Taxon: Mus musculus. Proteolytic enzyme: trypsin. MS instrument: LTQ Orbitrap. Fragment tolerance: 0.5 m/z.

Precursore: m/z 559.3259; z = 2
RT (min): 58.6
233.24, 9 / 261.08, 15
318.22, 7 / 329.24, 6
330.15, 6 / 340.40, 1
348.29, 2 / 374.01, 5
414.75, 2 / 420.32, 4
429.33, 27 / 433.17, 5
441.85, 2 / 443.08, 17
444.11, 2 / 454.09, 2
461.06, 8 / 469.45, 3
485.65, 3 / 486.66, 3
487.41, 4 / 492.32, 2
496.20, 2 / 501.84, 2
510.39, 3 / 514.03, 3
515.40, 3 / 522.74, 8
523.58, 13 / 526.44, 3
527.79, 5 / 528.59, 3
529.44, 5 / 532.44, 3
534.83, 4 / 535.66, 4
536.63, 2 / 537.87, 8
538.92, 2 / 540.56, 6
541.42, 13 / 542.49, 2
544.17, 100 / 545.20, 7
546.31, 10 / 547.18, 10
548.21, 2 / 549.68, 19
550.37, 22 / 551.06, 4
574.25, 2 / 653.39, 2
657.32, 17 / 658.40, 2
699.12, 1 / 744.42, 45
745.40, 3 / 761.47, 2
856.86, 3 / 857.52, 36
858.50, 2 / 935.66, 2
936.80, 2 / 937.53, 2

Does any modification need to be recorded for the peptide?
Yes. Present: a heavy SILAC label on R9.

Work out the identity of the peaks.
ion	m/z
y2 +HR[Label:13C(6)]	318.22
y4 +PE	544.17
y5 +L	657.32
y6 +S	744.42
y7 +L	857.52
y7^2	429.33
b2 +FL	261.08
b4 +LS	461.06
b5 +L	574.25
b4-18	443.08
a2	233.24
a5	546.31
precursor-18^2	550.37
b4-18 M+1	444.11
y4 M+1	545.20
y5 M+1	658.40
y6 M+1	745.40
y7 M+1	858.50

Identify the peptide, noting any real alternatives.
FLLSLPEHR[Label:13C(6)] (0.99)